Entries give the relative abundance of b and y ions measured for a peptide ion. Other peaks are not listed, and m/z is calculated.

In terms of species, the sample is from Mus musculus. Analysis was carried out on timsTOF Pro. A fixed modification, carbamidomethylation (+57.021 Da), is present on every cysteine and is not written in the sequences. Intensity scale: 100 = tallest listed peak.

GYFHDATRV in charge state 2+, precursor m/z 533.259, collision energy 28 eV
368.160	35	b3
375.235	20	y3
446.272	44	y4
505.219	55	b4
561.299	100	y5
620.246	24	b5
691.283	25	b6
698.358	89	y6
792.331	28	b7
845.426	62	y7

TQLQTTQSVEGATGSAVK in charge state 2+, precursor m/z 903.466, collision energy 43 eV
317.218	40	y3
343.198	100	b3
404.250	63	y4
461.272	76	y5
471.256	42	b4
562.320	55	y6
572.304	11	b5
633.357	50	y7
673.352	33	b6
690.378	52	y8
801.410	65	b7
819.421	65	y9
918.489	41	y10
1005.521	35	y11

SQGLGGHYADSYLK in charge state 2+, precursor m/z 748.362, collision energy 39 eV
423.260	75	y3
443.225	62	b5
510.292	63	y4
625.319	54	y5
637.305	63	b7
696.356	20	y6
859.420	100	y7
871.406	92	b9
986.433	43	b10
996.479	35	y8
1053.500	23	y9
1073.465	31	b11

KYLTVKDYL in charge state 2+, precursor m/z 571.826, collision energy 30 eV
295.165	66	y2
405.250	80	b3
506.297	77	b4
538.287	84	y4
605.366	59	b5
637.356	59	y5
733.461	24	b6
738.403	100	y6
848.488	53	b7
851.487	53	y7
1014.551	36	y8

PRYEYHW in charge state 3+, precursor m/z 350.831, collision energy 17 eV
342.156	40	y2
417.224	41	b3
423.698	43	b6^2
477.217	100	y6^2
505.219	31	y3
546.267	43	b4
634.262	22	y4
709.330	37	b5
797.325	21	y5